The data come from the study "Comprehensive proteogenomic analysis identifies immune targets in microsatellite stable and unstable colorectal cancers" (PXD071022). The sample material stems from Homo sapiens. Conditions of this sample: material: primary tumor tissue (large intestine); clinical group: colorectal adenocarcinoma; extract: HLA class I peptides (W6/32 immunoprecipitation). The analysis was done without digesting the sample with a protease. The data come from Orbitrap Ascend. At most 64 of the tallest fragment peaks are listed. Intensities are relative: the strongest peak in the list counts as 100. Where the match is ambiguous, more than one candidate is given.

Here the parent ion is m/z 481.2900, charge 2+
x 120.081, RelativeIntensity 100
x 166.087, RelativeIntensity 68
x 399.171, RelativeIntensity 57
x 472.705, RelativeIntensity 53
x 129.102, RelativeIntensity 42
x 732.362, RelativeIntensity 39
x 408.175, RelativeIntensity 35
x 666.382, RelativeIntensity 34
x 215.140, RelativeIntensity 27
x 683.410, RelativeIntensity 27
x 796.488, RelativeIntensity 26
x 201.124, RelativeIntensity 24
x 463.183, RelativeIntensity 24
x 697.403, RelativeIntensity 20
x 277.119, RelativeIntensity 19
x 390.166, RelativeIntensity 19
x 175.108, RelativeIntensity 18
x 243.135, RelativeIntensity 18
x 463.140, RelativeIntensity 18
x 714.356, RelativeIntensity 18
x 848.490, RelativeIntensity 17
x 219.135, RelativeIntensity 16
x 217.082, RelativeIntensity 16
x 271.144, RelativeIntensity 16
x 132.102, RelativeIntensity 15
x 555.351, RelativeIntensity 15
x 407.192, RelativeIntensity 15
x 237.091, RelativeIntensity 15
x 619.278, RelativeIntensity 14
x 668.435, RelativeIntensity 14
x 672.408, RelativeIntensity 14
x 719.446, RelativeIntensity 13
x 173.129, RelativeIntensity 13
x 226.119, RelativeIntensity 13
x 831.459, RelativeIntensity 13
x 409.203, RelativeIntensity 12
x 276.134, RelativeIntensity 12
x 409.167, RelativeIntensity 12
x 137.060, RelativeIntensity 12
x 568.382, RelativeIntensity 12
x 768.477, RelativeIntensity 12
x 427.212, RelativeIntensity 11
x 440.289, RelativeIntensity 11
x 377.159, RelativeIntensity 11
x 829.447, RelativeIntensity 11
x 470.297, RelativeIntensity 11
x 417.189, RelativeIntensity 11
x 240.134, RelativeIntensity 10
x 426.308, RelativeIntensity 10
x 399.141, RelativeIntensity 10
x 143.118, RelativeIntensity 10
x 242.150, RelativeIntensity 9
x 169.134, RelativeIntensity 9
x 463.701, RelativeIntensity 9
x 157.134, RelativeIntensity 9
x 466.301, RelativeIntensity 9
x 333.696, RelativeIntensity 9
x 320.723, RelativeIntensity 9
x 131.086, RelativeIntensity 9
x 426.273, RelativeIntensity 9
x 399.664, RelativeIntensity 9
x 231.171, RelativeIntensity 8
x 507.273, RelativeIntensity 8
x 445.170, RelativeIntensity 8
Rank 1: IEKIALQF
Estimated confidence: 98%
Chemical formula: C46H76N10O12; Precursor mass error: +1.1 ppm; Explained intensity: 31%; Bond coverage: 5 of 7; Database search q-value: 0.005; Protein match: Lysine-specific histone demethylase 2 (KDM1B, Q8NB78); Protein positions: 659-666; Observed mass: 960.565 Da; Order taken from the database: K3-A5
Assignments: F immonium = 120.081 | y1 = 166.087 | a2 = 215.140 | b2 = 243.135 | y2-H2O = 276.134 | y2-NH3 = 277.119 | int IALQ = 426.273 | int KIAL = 426.308 | b4-H2O = 466.301 | b5 = 555.351 | b6 = 668.435 | y6 = 719.446 | b7 = 796.488 | y7-NH3 = 831.459 | y7 = 848.490